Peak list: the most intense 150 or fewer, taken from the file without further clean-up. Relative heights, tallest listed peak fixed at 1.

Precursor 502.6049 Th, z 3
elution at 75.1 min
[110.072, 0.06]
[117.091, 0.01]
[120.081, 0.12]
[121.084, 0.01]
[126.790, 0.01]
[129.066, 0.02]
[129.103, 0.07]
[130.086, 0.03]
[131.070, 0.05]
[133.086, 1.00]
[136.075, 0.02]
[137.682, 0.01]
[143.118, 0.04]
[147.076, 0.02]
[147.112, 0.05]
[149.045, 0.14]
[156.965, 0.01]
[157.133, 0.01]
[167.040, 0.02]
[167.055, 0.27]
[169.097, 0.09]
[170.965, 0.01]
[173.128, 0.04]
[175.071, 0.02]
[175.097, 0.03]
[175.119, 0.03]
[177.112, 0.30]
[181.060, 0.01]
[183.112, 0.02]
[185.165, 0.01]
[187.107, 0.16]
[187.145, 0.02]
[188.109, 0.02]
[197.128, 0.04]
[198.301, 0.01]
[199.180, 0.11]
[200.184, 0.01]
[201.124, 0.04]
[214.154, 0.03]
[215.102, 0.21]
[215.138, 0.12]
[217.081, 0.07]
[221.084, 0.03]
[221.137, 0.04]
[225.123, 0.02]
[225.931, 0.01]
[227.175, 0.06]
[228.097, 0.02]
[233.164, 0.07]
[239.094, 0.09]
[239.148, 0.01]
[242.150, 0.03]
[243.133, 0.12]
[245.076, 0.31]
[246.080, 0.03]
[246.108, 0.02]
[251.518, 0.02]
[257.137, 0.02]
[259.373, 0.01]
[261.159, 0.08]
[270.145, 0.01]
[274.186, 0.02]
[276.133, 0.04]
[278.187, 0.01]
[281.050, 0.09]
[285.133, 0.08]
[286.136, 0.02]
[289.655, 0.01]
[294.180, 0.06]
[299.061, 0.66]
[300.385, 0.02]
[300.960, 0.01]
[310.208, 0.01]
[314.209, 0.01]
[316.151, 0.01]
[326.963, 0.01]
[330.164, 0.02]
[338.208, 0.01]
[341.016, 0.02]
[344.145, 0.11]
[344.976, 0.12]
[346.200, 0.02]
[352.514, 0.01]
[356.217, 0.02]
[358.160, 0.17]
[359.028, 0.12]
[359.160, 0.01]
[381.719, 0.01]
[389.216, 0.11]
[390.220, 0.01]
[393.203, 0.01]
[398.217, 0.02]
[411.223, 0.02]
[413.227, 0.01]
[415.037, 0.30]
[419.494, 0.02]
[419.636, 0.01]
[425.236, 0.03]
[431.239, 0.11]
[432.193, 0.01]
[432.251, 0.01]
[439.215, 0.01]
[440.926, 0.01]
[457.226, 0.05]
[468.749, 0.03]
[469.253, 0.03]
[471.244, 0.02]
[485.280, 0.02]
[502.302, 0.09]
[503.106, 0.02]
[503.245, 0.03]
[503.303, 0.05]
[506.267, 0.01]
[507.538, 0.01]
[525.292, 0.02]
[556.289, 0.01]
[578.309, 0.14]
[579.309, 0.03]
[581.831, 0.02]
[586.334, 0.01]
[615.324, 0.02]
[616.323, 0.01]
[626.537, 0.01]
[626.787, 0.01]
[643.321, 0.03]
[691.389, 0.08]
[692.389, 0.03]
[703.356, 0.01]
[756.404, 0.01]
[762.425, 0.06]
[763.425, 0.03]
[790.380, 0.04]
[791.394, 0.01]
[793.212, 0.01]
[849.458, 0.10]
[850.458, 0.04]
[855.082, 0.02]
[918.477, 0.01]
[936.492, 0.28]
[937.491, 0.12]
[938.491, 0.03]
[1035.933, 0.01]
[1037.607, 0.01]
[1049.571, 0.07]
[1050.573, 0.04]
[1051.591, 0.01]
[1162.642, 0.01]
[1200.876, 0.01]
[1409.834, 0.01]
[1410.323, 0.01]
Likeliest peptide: VDELISSAIFHFK
Est. probability: 99%
Modifications: none; Mass error: +0.2 ppm; Share of listed intensity explained: 31%; Protein match: Interferon-induced protein with tetratricopeptide repeats 5 (IFIT5, Q13325); Protein positions: 316-328; Protein's organism: Homo sapiens
Peak labels: 936.49 y8, 215.10 b2, 358.16 int DEL, 187.11 a2, 578.31 y4, 937.49 y8 isotope, 120.08 imm. F, 431.24 y3, 344.15 b3, 849.46 y7, 691.39 y5, 1049.57 y9, 129.10 y1-H2O, 294.18 y2, 110.07 imm. H, 762.43 y6, 147.11 y1, 457.23 b4, 850.46 y7 isotope, 1050.57 y9 isotope, 425.24 y7++, 579.31 y4 isotope, 763.43 y6 isotope, 938.49 y8 2nd isotope, 469.25 int AIFH, 468.75 y8++, 130.09 y1-NH3, 692.39 y5 isotope, 398.22 int IFH, 525.29 y9++, 228.10 int SSA-H2O, 471.24 int DELI, 356.22 int ELI, 346.20 y5++, 246.11 int SSA, 581.83 y10++, 188.11 a2 isotope, 413.23 y3-H2O, 289.66 y4++, 381.72 y6++, 359.16 int DEL isotope, 918.48 y8-H2O, 338.21 int ELI-H2O, 439.22 b4-H2O, 316.15 a3, 314.21 int LIS, 1162.64 y10, 121.08 imm. F isotope

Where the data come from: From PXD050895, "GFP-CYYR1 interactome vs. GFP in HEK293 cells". Sampled organism(s): Homo sapiens. Recorded for this sample: strain: HEK293; material: cell lysate; extract: GFP-Trap affinity pull-down. The proteins had been digested by trypsin. Mass spectrometer Q Exactive HF-X, fragmentation HCD.